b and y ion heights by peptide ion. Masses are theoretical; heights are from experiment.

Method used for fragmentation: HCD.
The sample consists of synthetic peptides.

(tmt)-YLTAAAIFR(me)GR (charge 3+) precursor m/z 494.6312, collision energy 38
(175.119) 33 y1
(232.140) 27 y2
(275.166) 6 y4++
(331.708) 8 y5++
(367.227) 15 y6++
(393.234) 73 b1
(402.746) 12 y7++
(438.264) 15 y8++
(488.788) 31 y9++
(506.318) 46 b2
(545.330) 62 y10++
(549.326) 16 y4
(607.365) 69 b3
(625.877) 8 b9++
(654.387) 20 b10++
(678.402) 100 b4
(733.447) 14 y6
(749.440) 83 b5
(804.484) 9 y7
(820.477) 82 b6
(875.521) 11 y8
(933.561) 13 b7
(976.569) 8 y9

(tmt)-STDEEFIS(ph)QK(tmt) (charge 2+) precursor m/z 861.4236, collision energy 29
(317.202) 23 b1
(376.276) 55 y1
(418.250) 13 b2
(504.334) 41 y2
(533.277) 100 b3
(662.319) 26 b4
(671.333) 8 y3
(784.417) 14 y4
(791.362) 46 b5
(938.430) 36 b6
(1051.515) 20 b7

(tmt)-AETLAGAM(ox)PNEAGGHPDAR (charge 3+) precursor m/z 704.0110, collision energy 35
(175.119) 10 y1
(181.095) 2 y3++
(246.156) 100 y2
(298.151) 3 y5++
(301.207) 5 b1
(355.172) 4 y7++
(361.183) 3 y3
(390.691) 4 y8++
(430.250) 12 b2
(455.212) 1 y9++
(458.236) 37 y4
(512.234) 3 y10++
(531.298) 30 b3
(560.760) 13 y11++
(595.295) 7 y5
(644.382) 53 b4
(652.316) 10 y6
(709.338) 42 y7
(715.419) 36 b5
(772.440) 95 b6
(780.375) 46 y8
(790.368) 2 y16++
(843.477) 99 b7
(909.417) 24 y9
(990.513) 33 b8
(1023.460) 19 y10
(1120.513) 79 y11
(1330.651) 1 b11

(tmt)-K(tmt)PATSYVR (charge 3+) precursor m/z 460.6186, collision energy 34
(175.119) 65 y1
(274.187) 3 y2
(294.218) 100 b1++
(378.263) 11 b3++
(397.214) 8 y7++
(428.786) 13 b4++
(437.251) 3 y3
(472.302) 69 b5++
(524.283) 7 y4
(553.834) 81 b6++
(587.428) 12 b1
(603.368) 34 b7++
(625.330) 13 y5
(696.367) 10 y6
(793.420) 95 y7
(943.598) 2 b5

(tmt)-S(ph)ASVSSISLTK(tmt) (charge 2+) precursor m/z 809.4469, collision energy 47
(376.276) 100 y1
(397.169) 29 b1
(477.323) 81 y2
(590.407) 33 y3
(654.306) 4 b4
(677.440) 58 y4
(790.524) 9 y5
(877.556) 9 y6
(964.588) 15 y7
(1063.656) 5 y8

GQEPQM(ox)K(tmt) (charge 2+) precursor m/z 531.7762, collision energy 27
(186.087) 12 b2
(315.130) 8 b3
(374.715) 100 y4++
(376.276) 6 y1
(439.236) 8 y5++
(748.422) 21 y4
(877.465) 3 y5